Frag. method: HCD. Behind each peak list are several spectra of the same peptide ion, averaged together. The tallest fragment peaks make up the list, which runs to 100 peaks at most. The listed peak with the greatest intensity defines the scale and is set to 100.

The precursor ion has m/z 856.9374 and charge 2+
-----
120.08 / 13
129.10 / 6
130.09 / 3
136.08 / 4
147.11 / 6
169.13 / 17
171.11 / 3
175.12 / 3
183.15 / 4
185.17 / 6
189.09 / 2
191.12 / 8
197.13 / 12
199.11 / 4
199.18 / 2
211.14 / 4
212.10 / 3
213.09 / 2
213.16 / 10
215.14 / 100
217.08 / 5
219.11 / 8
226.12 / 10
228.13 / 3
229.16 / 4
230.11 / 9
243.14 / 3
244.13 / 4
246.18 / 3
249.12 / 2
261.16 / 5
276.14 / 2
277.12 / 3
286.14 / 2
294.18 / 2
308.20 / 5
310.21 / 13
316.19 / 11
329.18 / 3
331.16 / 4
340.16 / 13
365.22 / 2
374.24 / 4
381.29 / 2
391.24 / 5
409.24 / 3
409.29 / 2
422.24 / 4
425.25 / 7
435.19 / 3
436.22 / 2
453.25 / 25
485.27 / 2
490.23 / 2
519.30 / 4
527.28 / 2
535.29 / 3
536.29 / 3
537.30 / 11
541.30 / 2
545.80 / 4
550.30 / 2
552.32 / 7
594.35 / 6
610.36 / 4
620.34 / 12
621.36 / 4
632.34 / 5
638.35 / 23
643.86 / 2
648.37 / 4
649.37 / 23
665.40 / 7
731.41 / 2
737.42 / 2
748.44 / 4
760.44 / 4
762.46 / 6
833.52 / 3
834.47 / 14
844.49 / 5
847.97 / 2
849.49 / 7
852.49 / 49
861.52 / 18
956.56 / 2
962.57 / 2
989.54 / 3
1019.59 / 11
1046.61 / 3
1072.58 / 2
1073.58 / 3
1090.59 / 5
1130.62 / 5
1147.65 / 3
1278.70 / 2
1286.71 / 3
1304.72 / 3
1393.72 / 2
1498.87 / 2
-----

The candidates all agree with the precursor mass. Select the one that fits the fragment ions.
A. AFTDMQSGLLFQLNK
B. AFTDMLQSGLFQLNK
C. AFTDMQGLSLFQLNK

Candidate C, AFTDMQGLSLFQLNK. Totals of matched b and y ions: 11 for A, 10 for B and 14 for C.

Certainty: firm, 99%
Labelled peaks:
147.11 y1
261.16 y2
374.24 y3
649.37 y5
762.46 y6
849.49 y7
425.25 y7 2+
962.57 y8
1019.59 y9
1147.65 y10
1278.70 y11
1393.72 y12
219.11 b2
435.19 b4
129.10 y1-H2O
130.09 y1-NH3
244.13 y2-NH3
485.27 y4-NH3
632.34 y5-NH3
1130.62 y10-NH3
191.12 a2
120.08 immonium F